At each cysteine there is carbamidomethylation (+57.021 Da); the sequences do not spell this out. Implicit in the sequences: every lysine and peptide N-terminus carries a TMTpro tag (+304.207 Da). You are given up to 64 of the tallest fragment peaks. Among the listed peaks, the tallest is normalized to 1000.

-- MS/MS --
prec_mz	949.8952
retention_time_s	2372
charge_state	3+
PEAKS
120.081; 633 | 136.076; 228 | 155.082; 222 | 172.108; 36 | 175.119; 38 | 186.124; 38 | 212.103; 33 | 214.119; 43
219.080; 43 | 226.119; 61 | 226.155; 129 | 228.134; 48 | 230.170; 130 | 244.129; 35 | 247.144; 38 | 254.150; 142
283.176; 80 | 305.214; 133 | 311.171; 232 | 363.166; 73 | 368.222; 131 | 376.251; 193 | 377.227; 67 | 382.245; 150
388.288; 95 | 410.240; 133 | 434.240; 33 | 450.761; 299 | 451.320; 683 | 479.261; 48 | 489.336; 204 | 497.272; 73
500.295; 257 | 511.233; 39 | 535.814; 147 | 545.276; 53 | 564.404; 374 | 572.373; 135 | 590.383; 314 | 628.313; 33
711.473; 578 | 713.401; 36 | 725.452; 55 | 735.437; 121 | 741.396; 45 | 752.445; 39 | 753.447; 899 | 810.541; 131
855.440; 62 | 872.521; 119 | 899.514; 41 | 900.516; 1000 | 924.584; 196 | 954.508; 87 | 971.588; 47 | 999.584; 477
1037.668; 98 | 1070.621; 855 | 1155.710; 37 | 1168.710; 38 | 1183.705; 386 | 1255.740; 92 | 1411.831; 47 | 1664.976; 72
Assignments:
y1 +K 451.320
y2 +L 564.404
y3 +F 711.473
y4 +V 810.541
y5 +N 924.584
y6 +L 1037.668
y7 +M 1168.710
y8 +S 1255.740
y10 +GV 1411.831
y13 +PGV 1664.976
b1 +A 376.251
b2 +L 489.336
b3 +T 590.383
b4 +Y 753.447
b5 +F 900.516
b6 +V 999.584
b7 +A 1070.621
b8 +L 1183.705
b3-H2O 572.373
b4-H2O 735.437
a4 725.452
a5 872.521
a6 971.588
a8 1155.710
int(PG) 155.082
int(NV-CO) 186.124
int(NV) 214.119
int(SM) 219.080
int(GVS-H2O) 226.119
int(LN) 228.134
int(GVS) 244.129
int(FV) 247.144
int(PGV) 254.150
int(PGVG) 311.171
int(PGVGV) 410.240
int(PGVGVS) 497.272
imm. F 120.081
imm. Y 136.076
whole tag 305.214
Leading candidate: ALTYFVALPGVGVSMLNVFLK (confident)
Modified residues: only the fixed ones
Intensity explained: 81%
Bond coverage: 17 of 20
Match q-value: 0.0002
Species: Mus musculus
Residues the ladder does not order: P9-V11, G12-V13

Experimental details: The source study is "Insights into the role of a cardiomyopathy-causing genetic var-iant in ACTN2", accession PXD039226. Organism(s): Mus musculus. Sample details: strain: C57BL/6J; material: embryonic heart ventricle; time: embryonic day 15.5; multiplexed genotypes: wild type and homozygous Actn2 p.Met228Thr (6 each). Digested with trypsin. These spectra were measured on Q Exactive HF.